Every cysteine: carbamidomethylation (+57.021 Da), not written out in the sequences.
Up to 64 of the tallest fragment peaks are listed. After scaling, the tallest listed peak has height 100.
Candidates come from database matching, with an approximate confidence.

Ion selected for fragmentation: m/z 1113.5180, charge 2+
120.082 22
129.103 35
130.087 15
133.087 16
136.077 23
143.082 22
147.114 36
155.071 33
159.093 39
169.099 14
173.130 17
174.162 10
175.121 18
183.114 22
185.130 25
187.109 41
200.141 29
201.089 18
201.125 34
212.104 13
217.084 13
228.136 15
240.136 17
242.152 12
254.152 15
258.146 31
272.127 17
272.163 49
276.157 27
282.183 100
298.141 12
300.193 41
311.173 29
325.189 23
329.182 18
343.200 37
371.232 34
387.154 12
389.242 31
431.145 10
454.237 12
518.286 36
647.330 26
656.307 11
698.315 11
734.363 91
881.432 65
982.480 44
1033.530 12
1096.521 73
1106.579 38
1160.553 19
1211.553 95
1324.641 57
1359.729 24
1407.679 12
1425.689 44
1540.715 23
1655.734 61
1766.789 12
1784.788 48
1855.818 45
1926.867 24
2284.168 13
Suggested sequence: VSIAAEDDTLDNTFSEELEK
Probability correct: 99%
Chemical formula: C94H148N22O40; Monoisotopic mass: 2225.0223 Da; Mass error: -0.4 ppm; Explained intensity: 77%; Backbone bonds with an ion: 18 of 19; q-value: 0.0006; Taxon: Homo sapiens
Marked peaks: 147.11 [y1] | 276.16 [y2] | 389.24 [y3] | 518.29 [y4] | 647.33 [y5] | 734.36 [y6] | 881.43 [y7] | 982.48 [y8] | 1096.52 [y9] | 1211.55 [y10] | 1324.64 [y11] | 1425.69 [y12] | 1540.72 [y13] | 1655.73 [y14] | 1784.79 [y15] | 1855.82 [y16] | 1926.87 [y17] | 187.11 [b2] | 300.19 [b3] | 371.23 [b4] | 129.10 [y1-18] | 130.09 [y1-17] | 258.15 [y2-18] | 1407.68 [y12-18] | 1766.79 [y15-18] | 169.10 [b2-18] | 282.18 [b3-18] | 143.08 [int(AA)] | 173.13 [int(SI-28)] | 183.11 [int(SI-18)] | 185.13 [int(IA)] | 201.09 [int(AE)] | 201.13 [int(SI)] | 217.08 [int(DT)] | 254.15 [int(SIA-18)] | 272.13 [int(AAE)] | 272.16 [int(SIA)] | 343.20 [int(SIAA)] | 387.15 [int(AAED)] | 431.15 [int(AEDD)] | 120.08 [immonium F]

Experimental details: Material from Homo sapiens was analysed. The sample: strain: Jurkat clone E6-1; material: cells; medium: RPMI-1640 with 10% FBS. Proteolytic enzyme: trypsin. Mass spectrometer used: Q Exactive. Fragments with a clear isotope pattern were recalculated as singly charged ions.